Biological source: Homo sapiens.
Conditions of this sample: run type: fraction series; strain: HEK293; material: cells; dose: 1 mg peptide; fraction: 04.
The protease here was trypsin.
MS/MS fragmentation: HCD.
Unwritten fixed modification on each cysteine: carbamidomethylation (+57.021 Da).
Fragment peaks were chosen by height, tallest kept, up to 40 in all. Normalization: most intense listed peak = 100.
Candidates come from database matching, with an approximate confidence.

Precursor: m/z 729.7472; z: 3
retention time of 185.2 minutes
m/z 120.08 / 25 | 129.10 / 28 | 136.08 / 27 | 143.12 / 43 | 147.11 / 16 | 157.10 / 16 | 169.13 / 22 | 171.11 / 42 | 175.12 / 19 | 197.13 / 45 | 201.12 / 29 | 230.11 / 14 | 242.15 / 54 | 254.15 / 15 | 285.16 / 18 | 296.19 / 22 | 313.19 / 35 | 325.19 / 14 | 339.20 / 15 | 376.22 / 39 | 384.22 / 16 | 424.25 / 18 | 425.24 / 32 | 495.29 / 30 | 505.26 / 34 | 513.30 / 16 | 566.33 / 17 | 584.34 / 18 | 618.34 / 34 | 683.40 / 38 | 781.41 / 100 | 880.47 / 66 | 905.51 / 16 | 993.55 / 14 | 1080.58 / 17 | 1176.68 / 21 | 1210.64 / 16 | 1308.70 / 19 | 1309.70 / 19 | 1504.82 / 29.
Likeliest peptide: AVAAASLVPVVESLVYLQ[Deamidated]TQK (98%)
PTMs: deamidation on Q18; Elemental formula: C100H167N23O31; Calculated monoisotopic mass: 2186.2198 Da; Precursor error: -0.0 ppm; Matched intensity: 78%; Protein match: TATA-binding protein-associated factor 172 (BTAF1, O14981); Position in protein: 448-468; Organism: Homo sapiens; Observed mass: 2186.220 Da; Order not fixed by the main ion series: A1-V2, S6-L7, P9-V10, V11-E12, T19-Q20
Interpreted peaks:
m/z 120.08 / 25 unknown | 129.10 / 28 y1-H2O | 136.08 / 27 imm(Y) | 143.12 / 43 a2 | 147.11 / 16 y1 | 157.10 / 16 unknown | 169.13 / 22 VP-CO internal | 171.11 / 42 b2 | 175.12 / 19 unknown | 197.13 / 45 VP internal | 201.12 / 29 SL internal | 230.11 / 14 TQ internal | 242.15 / 54 b3 | 254.15 / 15 unknown | 285.16 / 18 unknown | 296.19 / 22 VPV internal | 313.19 / 35 b4 | 325.19 / 14 unknown | 339.20 / 15 unknown | 376.22 / 39 y3 | 384.22 / 16 b5 | 424.25 / 18 unknown | 425.24 / 32 PVVE internal | 495.29 / 30 unknown | 505.26 / 34 y4 | 513.30 / 16 unknown | 566.33 / 17 b7-H2O | 584.34 / 18 b7 | 618.34 / 34 y5 | 683.40 / 38 b8 | 781.41 / 100 y6 | 880.47 / 66 y7 | 905.51 / 16 unknown | 993.55 / 14 y8 | 1080.58 / 17 y9 | 1176.68 / 21 unknown | 1210.64 / 16 unknown | 1308.70 / 19 y11 | 1309.70 / 19 y11 M+1 | 1504.82 / 29 y13.